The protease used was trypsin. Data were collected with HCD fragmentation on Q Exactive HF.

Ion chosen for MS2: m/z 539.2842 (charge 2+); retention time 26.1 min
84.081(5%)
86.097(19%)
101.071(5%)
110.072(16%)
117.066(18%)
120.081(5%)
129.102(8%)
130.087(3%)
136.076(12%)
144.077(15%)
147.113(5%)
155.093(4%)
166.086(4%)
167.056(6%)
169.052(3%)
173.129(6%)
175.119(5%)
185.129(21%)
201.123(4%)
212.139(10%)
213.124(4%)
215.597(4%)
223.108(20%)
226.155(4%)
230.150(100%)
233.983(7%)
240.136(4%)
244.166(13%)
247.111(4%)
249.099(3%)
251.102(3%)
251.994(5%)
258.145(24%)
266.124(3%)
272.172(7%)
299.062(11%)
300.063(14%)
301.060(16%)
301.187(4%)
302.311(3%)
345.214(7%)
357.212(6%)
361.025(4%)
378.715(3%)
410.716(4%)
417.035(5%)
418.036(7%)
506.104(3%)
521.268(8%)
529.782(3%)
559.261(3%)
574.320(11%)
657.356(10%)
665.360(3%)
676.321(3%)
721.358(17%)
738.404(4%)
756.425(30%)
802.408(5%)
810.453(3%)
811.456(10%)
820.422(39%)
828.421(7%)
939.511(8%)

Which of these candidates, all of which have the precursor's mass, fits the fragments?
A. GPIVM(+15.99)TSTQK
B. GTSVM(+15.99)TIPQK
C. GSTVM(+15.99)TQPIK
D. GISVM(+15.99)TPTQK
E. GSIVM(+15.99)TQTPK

GSIVM(+15.99)TQTPK, choice E. b and y ions with a match: 1 for A, 1 for B, 1 for C, 7 for D and 9 for E.

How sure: firm, 99%
Marked peaks: K-NH3 immonium 84.081, L/I immonium 86.097, Q immonium 101.071, a2 117.066, y1-H2O 129.102, y1-NH3 130.087, y1 147.113, SI-CO internal 173.129, SI internal 201.123, y2-H2O 226.155, a3 230.150, b3-H2O 240.136, y2 244.166, VM(+15.99) internal 247.111, b3 258.145, y3 345.214, b4 357.212, y7-CH4SO++ 378.715, y7++ 410.716, y5 574.320, y6-CH4SO 657.356, y6 721.358, y7-CH4SO 756.425, y7-H2O 802.408, y7 820.422